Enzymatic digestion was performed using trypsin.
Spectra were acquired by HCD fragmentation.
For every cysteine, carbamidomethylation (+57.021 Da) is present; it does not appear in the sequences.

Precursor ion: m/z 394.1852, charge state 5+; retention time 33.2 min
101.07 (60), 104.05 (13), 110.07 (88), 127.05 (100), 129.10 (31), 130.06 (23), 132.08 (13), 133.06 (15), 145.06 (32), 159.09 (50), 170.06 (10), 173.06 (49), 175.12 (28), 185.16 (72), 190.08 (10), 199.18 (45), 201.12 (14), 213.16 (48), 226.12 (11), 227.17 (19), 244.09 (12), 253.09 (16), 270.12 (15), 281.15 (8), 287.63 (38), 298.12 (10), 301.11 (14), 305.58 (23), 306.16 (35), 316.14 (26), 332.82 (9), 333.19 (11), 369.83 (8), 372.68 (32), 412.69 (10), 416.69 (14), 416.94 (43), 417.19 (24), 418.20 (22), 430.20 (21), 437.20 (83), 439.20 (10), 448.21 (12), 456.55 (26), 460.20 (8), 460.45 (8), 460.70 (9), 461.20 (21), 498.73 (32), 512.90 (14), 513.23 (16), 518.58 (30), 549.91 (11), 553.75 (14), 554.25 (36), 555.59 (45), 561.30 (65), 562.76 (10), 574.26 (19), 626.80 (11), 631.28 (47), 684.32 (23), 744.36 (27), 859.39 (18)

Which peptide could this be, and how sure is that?
IGDQWDKQHDLGHMMR
Confidence in the match: 0.99

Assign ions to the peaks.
{"y1": 175.12, "y2": 306.16, "y3": 437.20, "y4": 574.26, "y4++": 287.63, "y5": 631.28, "y5++": 316.14, "y6": 744.36, "y6++": 372.68, "y7": 859.39, "y7++": 430.20, "y8++": 498.73, "y8+++": 332.82, "y9++": 562.76, "y10++": 626.80, "y10+++": 418.20, "y11++": 684.32, "y11+++": 456.55, "y12+++": 518.58, "y9-H2O++": 553.75, "y9-NH3++": 554.25, "int GD-CO": 145.06, "int GD": 173.06, "int DQ": 244.09, "int HD": 253.09, "int GDQ": 301.11, "Imm-Q": 101.07, "Imm-M": 104.05, "Imm-H": 110.07, "Imm-W": 159.09}

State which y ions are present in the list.
y1, y2, y3, y4, y5, y6, y7, y8, y9, y10, y11 and y12.

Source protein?
Fibronectin (Fn1, P11276), residues 480 to 495.